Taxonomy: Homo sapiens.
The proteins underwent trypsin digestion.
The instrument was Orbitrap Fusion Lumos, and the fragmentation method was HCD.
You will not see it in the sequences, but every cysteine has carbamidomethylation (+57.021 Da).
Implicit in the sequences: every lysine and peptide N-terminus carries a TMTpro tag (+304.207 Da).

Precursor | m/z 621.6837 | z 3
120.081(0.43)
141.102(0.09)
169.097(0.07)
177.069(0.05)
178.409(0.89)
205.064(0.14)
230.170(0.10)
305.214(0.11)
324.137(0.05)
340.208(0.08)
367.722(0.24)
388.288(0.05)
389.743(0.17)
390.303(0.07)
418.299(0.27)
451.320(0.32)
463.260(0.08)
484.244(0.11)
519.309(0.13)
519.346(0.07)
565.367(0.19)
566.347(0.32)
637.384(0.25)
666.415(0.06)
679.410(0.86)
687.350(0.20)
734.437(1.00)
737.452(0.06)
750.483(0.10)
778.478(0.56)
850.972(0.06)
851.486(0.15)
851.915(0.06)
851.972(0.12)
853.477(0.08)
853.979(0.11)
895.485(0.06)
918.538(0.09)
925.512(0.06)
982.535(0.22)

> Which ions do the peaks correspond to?
451.320,y(1) +K
566.347,y(2) +D
637.384,y(3) +A
734.437,y(4) +P
367.722,y(4)(2+)
418.299,b(1) +I
565.367,b(2) +F
679.410,b(3) +N
778.478,b(4) +V
925.512,b(5) +M(+15.99)
982.535,b(6) +G
918.538,b(6)-64
390.303,a(1)
750.483,a(4)
141.102,int. PA-28
169.097,int. PA
177.069,int. M(+15.99)G-28
205.064,int. M(+15.99)G
120.081,imm(F)
305.214,intact tag

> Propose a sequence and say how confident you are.
IFNVM(+15.99)GFPADK, almost certain, 99%

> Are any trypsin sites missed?
No missed cleavages.

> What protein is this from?
Cyclin-dependent kinase 8 (CDK8, P49336), residues 255 to 265.

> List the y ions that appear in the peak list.
y1, y2, y3 and y4.